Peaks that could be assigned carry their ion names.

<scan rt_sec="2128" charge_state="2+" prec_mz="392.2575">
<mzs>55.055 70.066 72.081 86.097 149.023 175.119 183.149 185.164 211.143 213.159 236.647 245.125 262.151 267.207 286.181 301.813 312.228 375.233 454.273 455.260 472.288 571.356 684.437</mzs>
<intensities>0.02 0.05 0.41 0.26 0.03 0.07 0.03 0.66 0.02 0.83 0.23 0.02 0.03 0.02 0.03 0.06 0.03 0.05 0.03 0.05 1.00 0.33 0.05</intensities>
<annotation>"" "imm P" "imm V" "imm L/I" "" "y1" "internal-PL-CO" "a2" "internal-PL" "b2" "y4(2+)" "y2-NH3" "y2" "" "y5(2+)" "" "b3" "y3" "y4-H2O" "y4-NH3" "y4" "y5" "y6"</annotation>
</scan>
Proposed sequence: VLVPLSR, 99%
Formula: C36H66N10O9 | Calculated mass: 782.5014 Da | Explained intensity: 97% | Cleavages seen: 6 of 6 | Organism: Sordaria macrospora | Neutral mass: 782.500 Da | Order taken from the database: none

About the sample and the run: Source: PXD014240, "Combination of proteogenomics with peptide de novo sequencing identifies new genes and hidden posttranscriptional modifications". Sample organism: Sordaria macrospora. The proteins were cleaved with trypsin.